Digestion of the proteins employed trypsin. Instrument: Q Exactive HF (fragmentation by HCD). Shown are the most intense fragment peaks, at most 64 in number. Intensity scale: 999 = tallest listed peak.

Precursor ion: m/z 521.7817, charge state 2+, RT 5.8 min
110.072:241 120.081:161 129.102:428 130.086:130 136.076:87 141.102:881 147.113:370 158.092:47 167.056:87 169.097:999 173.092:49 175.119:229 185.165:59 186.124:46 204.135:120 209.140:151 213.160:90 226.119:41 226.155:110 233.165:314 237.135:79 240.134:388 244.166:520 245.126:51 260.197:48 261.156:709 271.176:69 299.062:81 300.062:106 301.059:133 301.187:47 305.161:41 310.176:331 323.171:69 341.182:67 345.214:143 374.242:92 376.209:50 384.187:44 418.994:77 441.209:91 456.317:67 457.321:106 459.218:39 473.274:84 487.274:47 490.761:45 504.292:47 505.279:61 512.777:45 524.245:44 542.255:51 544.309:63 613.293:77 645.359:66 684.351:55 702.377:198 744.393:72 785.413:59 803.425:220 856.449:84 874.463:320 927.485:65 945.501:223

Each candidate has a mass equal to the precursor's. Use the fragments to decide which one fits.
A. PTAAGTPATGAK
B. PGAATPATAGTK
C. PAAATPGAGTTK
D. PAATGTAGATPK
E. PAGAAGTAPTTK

Chosen: D (PAATGTAGATPK). Looking at matched b and y ions, we get 6 for A, 4 for B, 6 for C, 13 for D and 5 for E.

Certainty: high
Peak labels: y1-H2O 129.102, y1-NH3 130.086, a2 141.102, y1 147.113, b2 169.097, int(AT) 173.092, y2-H2O 226.155, b3 240.134, y2 244.166, b4-H2O 323.171, b4 341.182, y3 345.214, y5 473.274, precursor-H2O++ 512.777, y6 544.309, y7 645.359, y8 702.377, y9-H2O 785.413, y9 803.425, y10-H2O 856.449, y10 874.463, y11-H2O 927.485, y11 945.501